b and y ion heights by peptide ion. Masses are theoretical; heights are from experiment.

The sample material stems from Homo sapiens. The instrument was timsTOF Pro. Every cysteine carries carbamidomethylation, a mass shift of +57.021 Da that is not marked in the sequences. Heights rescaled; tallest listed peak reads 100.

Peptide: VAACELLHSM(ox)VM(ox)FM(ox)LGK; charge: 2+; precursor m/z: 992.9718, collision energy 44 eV
[204.134] 65 <y2> / [242.150] 100 <b3> / [317.218] 28 <y3> / [402.181] 56 <b4> / [464.254] 32 <y4> / [531.223] 89 <b5> / [611.322] 90 <y5> / [644.307] 48 <b6> /
[757.391] 92 <b7> / [758.358] 53 <y6> / [857.426] 36 <y7> / [894.450] 44 <b8> / [981.482] 35 <b9> / [1091.493] 50 <y9> / [1128.518] 41 <b10> / [1228.552] 33 <y10> /
[1341.636] 30 <y11> / [1374.621] 54 <b12>

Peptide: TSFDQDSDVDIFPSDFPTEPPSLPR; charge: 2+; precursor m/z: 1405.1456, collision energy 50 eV
[272.172] 67 <y2> / [579.241] 45 <b5> / [666.393] 100 <y6> / [694.268] 23 <b6> / [781.300] 27 <b7> / [795.436] 38 <y7> / [896.327] 51 <b8> / [993.536] 44 <y9> /
[995.395] 14 <b9> / [1110.422] 12 <b10> / [1223.506] 43 <b11> / [1370.575] 28 <b12> / [1439.717] 29 <y13> / [1586.785] 57 <y14> / [1669.686] 40 <b15>

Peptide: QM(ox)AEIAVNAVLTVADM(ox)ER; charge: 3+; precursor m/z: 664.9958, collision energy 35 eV
[451.197] 29 <y3> / [475.734] 40 <y8++> / [566.224] 30 <y4> / [589.265] 23 <b5> / [637.261] 100 <y5> / [660.302] 47 <b6> / [736.329] 56 <y6> / [759.371] 44 <b7> /
[837.377] 28 <y7> / [873.413] 12 <b8> / [944.451] 12 <b9> / [950.461] 26 <y8>

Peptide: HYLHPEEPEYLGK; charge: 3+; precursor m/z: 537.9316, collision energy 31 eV
[204.134] 60 <y2> / [301.130] 60 <b2> / [305.166] 47 <y5++> / [317.218] 48 <y3> / [389.188] 71 <b6++> / [414.214] 100 <b3> / [418.213] 76 <y7++> / [453.709] 78 <b7++> /
[480.282] 34 <y4> / [551.273] 52 <b4> / [566.757] 41 <b9++> / [648.288] 31 <b10++> / [656.333] 38 <y11++> / [706.377] 28 <y6> / [777.368] 28 <b6> / [835.420] 51 <y7> /
[906.410] 39 <b7> / [964.462] 45 <y8> / [1132.506] 44 <b9>

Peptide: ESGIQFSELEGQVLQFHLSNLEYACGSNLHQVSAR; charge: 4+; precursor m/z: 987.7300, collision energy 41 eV
[246.156] 53 <y2> / [274.103] 54 <b3> / [333.188] 71 <y3> / [387.187] 100 <b4> / [432.257] 52 <y4> / [506.270] 90 <y9++> / [515.246] 63 <b5> / [534.781] 47 <y10++> /
[560.315] 70 <y5> / [614.796] 88 <y11++> / [650.315] 45 <y12++> / [662.314] 90 <b6> / [697.374] 78 <y6> / [731.846] 57 <y13++> / [749.346] 38 <b7> / [796.368] 67 <y14++> /
[810.458] 63 <y7> / [878.389] 44 <b8> / [924.501] 44 <y8> / [953.447] 57 <y17++> / [991.473] 19 <b9> / [1009.989] 70 <y18++> / [1011.533] 23 <y9> / [1068.554] 25 <y10> /
[1078.519] 44 <y19++> / [1152.053] 46 <y20++> / [1216.082] 72 <y21++> / [1228.585] 10 <y11> / [1272.624] 49 <y22++> / [1322.158] 68 <y23++> / [1440.679] 42 <b25++>

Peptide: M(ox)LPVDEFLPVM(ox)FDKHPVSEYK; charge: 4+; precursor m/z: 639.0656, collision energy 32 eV
[261.127] 100 <b2> / [457.248] 10 <b4> / [526.251] 22 <y4> / [572.275] 51 <b5> / [625.319] 76 <y5> / [698.832] 22 <y11++> / [701.317] 60 <b6> / [722.372] 27 <y6> /
[748.366] 25 <y12++> / [796.893] 42 <y13++> / [848.386] 35 <b7> / [853.435] 38 <y14++> / [859.431] 60 <y7> / [961.470] 18 <b8> / [1049.004] 73 <y17++> / [1102.553] 25 <y9>

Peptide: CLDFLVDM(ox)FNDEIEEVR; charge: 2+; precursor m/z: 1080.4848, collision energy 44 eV
[274.122] 41 <b2> / [274.187] 52 <y2> / [389.149] 97 <b3> / [403.230] 66 <y3> / [532.273] 40 <y4> / [536.217] 57 <b4> / [645.357] 52 <y5> / [649.301] 100 <b5> /
[748.370] 64 <b6> / [774.399] 17 <y6> / [863.397] 45 <b7> / [889.426] 47 <y7> / [1003.469] 24 <y8> / [1010.432] 75 <b8> / [1150.537] 20 <y9> / [1157.501] 30 <b9> /
[1297.573] 28 <y10> / [1386.570] 31 <b11> / [1412.600] 39 <y11> / [1511.668] 47 <y12>

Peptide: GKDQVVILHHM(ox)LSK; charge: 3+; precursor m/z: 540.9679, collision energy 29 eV
[234.145] 36 <y2> / [301.151] 42 <b3> / [314.177] 24 <b6++> / [316.165] 52 <y5++> / [347.229] 56 <y3> / [384.695] 62 <y6++> / [427.261] 43 <b8++> / [429.209] 100 <b4> /
[441.237] 45 <y7++> / [494.264] 28 <y4> / [495.790] 23 <b9++> / [497.779] 30 <y8++> / [528.278] 53 <b5> / [547.313] 49 <y9++> / [564.320] 25 <b10++> / [596.847] 68 <y10++> /
[627.346] 44 <b6> / [631.323] 33 <y5> / [637.837] 27 <b11++> / [660.876] 86 <y11++> / [694.379] 25 <b12++> / [718.390] 41 <y12++> / [740.430] 16 <b7> / [768.382] 67 <y6> /
[853.514] 47 <b8> / [881.466] 45 <y7> / [990.573] 5 <b9> / [994.550] 34 <y8> / [1093.619] 29 <y9>

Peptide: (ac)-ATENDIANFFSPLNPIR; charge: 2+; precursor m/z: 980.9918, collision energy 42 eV
[344.145] 46 <b3> / [385.256] 52 <y3> / [458.188] 14 <b4> / [499.299] 25 <y4> / [573.215] 100 <b5> / [612.383] 14 <y5> / [686.299] 44 <b6> / [709.436] 76 <y6> /
[757.336] 31 <b7> / [796.468] 48 <y7> / [871.379] 14 <b8> / [943.536] 27 <y8> / [1018.448] 25 <b9> / [1090.604] 8 <y9> / [1165.516] 8 <b10> / [1204.647] 11 <y10> /
[1252.548] 17 <b11> / [1275.684] 14 <y11> / [1388.769] 15 <y12> / [1503.795] 17 <y13> / [1617.838] 17 <y14>

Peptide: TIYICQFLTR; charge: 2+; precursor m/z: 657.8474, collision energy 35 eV
[215.139] 22 <b2> / [276.167] 11 <y2> / [378.202] 21 <b3> / [389.251] 34 <y3> / [491.286] 5 <b4> / [536.319] 35 <y4> / [664.378] 53 <y5> / [824.408] 100 <y6> /
[937.492] 42 <y7> / [1100.556] 72 <y8> / [1213.640] 10 <y9>

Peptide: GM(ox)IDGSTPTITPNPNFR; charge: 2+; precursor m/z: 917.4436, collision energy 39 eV
[318.148] 80 <b3> / [433.175] 73 <b4> / [490.197] 64 <b5> / [533.283] 33 <y4> / [577.229] 46 <b6> / [647.326] 51 <y5> / [678.276] 37 <b7> / [744.379] 82 <y6> /
[845.426] 74 <y7> / [876.377] 42 <b9> / [958.510] 40 <y8> / [989.461] 100 <b10> / [1059.558] 46 <y9> / [1090.509] 26 <b11> / [1156.611] 45 <y10> / [1187.561] 27 <b12> /
[1257.659] 60 <y11> / [1401.712] 28 <y13> / [1659.768] 50 <b16>

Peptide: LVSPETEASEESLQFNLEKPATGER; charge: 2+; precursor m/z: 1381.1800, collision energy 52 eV
[627.335] 59 <b6> / [630.321] 81 <y6> / [756.377] 88 <b7> / [758.416] 100 <y7> / [887.458] 72 <y8> / [1000.542] 47 <y9> / [1261.654] 36 <y11>

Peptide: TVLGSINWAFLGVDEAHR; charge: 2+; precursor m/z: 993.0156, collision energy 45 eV
[512.258] 60 <y4> / [627.284] 66 <y5> / [783.374] 34 <y7> / [1043.527] 100 <y9> / [1114.564] 55 <y10> / [1259.678] 14 <b12>

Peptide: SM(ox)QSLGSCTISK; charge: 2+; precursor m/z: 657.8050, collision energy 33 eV
[234.145] 66 <y2> / [235.075] 55 <b2> / [347.229] 49 <y3> / [363.133] 81 <b3> / [448.277] 15 <y4> / [450.165] 81 <b4> / [563.249] 29 <b5> / [608.307] 77 <y5> /
[695.339] 36 <y6> / [752.361] 100 <y7> / [865.445] 57 <y8> / [867.333] 24 <b8> / [952.477] 30 <y9> / [1080.535] 50 <y10>